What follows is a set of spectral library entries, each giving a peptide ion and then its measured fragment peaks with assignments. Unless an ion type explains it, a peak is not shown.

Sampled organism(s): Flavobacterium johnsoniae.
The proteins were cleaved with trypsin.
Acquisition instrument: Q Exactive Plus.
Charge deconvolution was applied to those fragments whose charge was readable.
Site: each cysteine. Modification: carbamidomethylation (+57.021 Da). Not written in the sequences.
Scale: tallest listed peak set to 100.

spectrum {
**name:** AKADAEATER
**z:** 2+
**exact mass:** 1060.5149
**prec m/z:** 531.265
|M/Z|Height|ion|
|:-:|:-:|:-:|
|84.081|16|immonium K-NH3|
|175.119|6|y1|
|183.113|3|b2-NH3|
|200.140|22|b2|
|253.165|8|b3-H2O|
|271.177|8|b3|
|476.244|7|y4|
|495.745|9|y9(2+)|
|605.287|8|y5|
|676.324|27|y6|
|791.350|42|y7|
|862.386|100|y8|
}
P(correct): 0.99

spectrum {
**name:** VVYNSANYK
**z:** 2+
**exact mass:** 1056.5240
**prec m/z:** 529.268
|M/Z|Height|ion|
|:-:|:-:|:-:|
|84.081|11|immonium K-NH3|
|87.056|7|immonium N|
|129.102|14|y1-H2O|
|136.076|37|immonium Y|
|147.113|13|y1|
|159.077|7|internal-SA|
|171.149|100|a2|
|199.144|41|b2|
|278.115|4|internal-YN|
|310.176|7|y2|
|424.218|7|y3|
|495.261|7|y4|
|582.287|17|y5|
|679.294|7|y6-NH3|
|696.327|23|y6|
|842.361|10|y7-NH3|
|859.393|87|y7|
|958.455|11|y8|
}
P(correct): 0.99

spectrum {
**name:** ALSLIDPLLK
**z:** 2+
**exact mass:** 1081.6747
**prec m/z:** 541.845
|M/Z|Height|ion|
|:-:|:-:|:-:|
|84.081|6|immonium K-NH3|
|86.097|100|immonium L/I|
|129.102|9|y1-H2O|
|130.086|6|y1-NH3|
|147.112|10|y1|
|157.133|100|a2|
|173.128|27|internal-LS-CO|
|183.113|3|internal-LS-H2O|
|183.149|4|internal-PL-CO|
|185.129|40|b2|
|201.123|10|internal-LS|
|211.144|10|internal-PL|
|254.150|12|b3-H2O|
|260.196|7|y2|
|272.163|13|b3|
|324.229|5|internal-PLL|
|326.171|9|internal-IDP|
|367.231|4|b4-H2O|
|385.247|4|b4|
|439.255|6|internal-LIDP|
|470.334|73|y4|
|585.358|14|y5|
|698.445|35|y6|
|811.526|8|y7|
|898.559|55|y8|
}
P(correct): 0.99

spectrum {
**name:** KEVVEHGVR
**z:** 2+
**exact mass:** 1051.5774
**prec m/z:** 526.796
|M/Z|Height|ion|
|:-:|:-:|:-:|
|84.081|100|immonium K-NH3|
|101.108|14|a1|
|240.135|26|b2-H2O|
|468.264|29|y4|
|518.282|29|parent-NH3(2+)|
|597.316|25|y5|
|696.378|43|y6|
|795.441|93|y7|
|924.474|42|y8|
}
P(correct): 0.99